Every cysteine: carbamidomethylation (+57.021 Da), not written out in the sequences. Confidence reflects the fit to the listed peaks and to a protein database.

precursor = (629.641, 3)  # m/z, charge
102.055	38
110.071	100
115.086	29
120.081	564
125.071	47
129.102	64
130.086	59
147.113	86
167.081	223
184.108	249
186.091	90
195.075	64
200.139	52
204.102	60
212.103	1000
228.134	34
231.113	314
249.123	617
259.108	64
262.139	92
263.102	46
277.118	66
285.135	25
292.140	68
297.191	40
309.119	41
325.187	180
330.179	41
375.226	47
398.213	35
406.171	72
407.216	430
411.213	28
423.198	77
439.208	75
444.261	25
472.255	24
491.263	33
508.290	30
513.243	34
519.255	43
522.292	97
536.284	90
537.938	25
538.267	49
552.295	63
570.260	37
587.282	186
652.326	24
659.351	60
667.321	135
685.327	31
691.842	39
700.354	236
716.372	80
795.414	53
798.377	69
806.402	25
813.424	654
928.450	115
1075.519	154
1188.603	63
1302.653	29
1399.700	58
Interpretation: EFPNPNIFDPGHFLDK
Confidence in the match: secure
Elemental formula: C89H123N21O25 | Protein: Cytochrome P450 2C8 (CYP2C8, P10632) | Residues: 400-415 | Precursor neutral mass: 1885.901 Da | Order taken from the database: E1-F2, P3-N4
Fragment ions: 102.055 (a_1) | 110.071 (imm. H) | 120.081 (imm. F) | 129.102 (y_1-H2O) | 130.086 (y_1-NH3) | 147.113 (y_1) | 184.108 (internal PN-CO) | 200.139 (internal NI-CO) | 212.103 (internal PN) | 228.134 (internal NI) | 249.123 (a_2) | 259.108 (b_2-H2O) | 262.139 (y_2) | 263.102 (internal FD) | 277.118 (b_2) | 285.135 (internal HF) | 292.140 (internal PGH) | 325.187 (internal PNI) | 330.179 (y_5++) | 375.226 (y_3) | 398.213 (y_7-H2O++) | 407.216 (y_7++) | 423.198 (internal PNPN) | 439.208 (internal PGHF) | 472.255 (internal PNIF) | 513.243 (internal HFLD) | 522.292 (y_4) | 536.284 (internal PNPNI) | 538.267 (y_9++) | 552.295 (internal PGHFL) | 587.282 (internal PNIFD) | 659.351 (y_5) | 667.321 (internal PGHFLD) | 691.842 (y_12-NH3++) | 700.354 (y_12++) | 716.372 (y_6) | 795.414 (y_7-H2O) | 813.424 (y_7) | 928.450 (y_8) | 1075.519 (y_9) | 1188.603 (y_10) | 1302.653 (y_11) | 1399.700 (y_12)

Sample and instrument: The sample was prepared from Homo sapiens. Experimental condition: method: Q Exactive, LC-MS/MS. Proteolysis was carried out with trypsin. The experiment used HCD for fragmentation.